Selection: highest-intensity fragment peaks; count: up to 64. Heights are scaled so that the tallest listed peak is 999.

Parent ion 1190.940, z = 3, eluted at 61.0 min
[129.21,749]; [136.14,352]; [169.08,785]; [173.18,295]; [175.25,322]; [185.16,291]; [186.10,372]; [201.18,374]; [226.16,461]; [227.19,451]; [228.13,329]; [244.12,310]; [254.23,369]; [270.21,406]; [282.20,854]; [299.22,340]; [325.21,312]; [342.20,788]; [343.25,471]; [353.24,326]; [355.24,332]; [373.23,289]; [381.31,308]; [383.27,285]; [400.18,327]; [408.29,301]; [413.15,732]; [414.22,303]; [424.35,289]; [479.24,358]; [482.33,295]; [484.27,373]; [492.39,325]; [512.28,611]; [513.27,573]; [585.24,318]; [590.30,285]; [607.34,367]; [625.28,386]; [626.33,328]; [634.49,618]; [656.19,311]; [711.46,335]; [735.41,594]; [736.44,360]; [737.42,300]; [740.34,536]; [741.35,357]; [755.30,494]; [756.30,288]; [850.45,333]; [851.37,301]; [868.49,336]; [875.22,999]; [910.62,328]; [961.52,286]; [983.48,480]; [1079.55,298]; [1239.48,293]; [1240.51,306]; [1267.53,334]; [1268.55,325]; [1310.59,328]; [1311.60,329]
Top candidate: DKPEDAVLDVQGIATVTPAIVQAC[+57.0215]TQDKQANFK (confidence 90%)
Intensity explained: 33%; Cleavages seen: 15 of 32; Source protein: Acid stress chaperone HdeA (hdeA, P0AET0); Taxon: Escherichia coli; Order taken from the database: D1-K2, P3-D5, V10-G12, I13-Q22, T25-Q26, N31-K33
Peak assignments: 226.16 b2-H2O, 244.12 b2, 408.29 y3, 479.24 y4, 492.39 b9++, 585.24 b5, 590.30 y5-NH3, 607.34 y5, 634.49 b12++, 656.19 b6, 735.41 y6, 736.44 y6 13C, 755.30 b7, 756.30 b7 13C, 850.45 y7, 868.49 b8, 983.48 b9, 1079.55 y9, 1239.48 y10, 1267.53 b12, 1268.55 b12 13C, 1310.59 y11, 1311.60 y11 13C

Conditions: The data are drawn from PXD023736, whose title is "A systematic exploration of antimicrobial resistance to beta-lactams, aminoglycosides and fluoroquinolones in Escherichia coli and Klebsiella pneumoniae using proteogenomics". The biological source of the sample is Escherichia coli. Experimental condition: material: cell pellet; medium: Mueller-Hinton II broth; time: overnight culture. Cleavage enzyme: trypsin. The peptide ions were fragmented by HCD; the mass spectrometer was Orbitrap Fusion Lumos. Expect fragment mass errors of up to 0.5 m/z.